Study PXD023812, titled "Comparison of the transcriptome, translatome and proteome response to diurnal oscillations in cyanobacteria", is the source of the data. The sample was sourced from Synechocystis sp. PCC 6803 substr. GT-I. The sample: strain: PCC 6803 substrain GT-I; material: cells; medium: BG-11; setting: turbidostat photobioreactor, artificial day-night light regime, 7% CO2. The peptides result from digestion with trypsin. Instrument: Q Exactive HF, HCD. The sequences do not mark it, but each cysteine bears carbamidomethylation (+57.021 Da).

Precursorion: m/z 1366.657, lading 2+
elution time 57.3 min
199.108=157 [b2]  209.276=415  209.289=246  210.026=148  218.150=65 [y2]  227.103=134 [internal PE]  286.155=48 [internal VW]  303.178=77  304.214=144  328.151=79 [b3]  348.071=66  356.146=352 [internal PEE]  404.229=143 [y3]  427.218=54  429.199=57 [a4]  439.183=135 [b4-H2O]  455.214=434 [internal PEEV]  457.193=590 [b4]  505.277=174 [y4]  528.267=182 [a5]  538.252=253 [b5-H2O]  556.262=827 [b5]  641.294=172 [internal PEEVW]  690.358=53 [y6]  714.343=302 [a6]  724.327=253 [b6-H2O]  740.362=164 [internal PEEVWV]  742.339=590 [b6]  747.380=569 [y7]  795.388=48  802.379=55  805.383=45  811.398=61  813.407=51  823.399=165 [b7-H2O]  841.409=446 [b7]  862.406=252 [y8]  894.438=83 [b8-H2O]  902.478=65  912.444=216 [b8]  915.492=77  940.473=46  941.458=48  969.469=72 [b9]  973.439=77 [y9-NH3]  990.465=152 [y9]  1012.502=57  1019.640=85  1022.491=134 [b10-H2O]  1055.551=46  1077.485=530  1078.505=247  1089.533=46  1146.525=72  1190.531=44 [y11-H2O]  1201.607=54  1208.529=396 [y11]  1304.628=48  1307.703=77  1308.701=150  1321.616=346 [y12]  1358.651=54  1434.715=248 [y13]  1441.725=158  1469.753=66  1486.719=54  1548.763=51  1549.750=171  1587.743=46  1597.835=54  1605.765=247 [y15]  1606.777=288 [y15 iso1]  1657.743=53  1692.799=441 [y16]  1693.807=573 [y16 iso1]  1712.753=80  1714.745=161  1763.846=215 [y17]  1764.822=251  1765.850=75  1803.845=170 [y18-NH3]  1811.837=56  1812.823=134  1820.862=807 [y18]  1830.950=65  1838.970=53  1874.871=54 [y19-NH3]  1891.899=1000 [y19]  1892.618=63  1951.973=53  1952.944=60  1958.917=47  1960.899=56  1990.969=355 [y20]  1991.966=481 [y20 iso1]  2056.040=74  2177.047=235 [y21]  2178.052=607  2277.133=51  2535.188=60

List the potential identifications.
- TPEEVWVAGASGNLLMSQDGGQTWAK	high

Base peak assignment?
The peak at m/z 1891.899 comes from y19, that is, the last 19 residues (AGASGNLLMSQDGGQTWAK), charge 1+.

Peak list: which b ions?
b2, b3, b4, b5, b6, b7, b8 and b9.

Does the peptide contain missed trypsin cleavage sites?
There are none.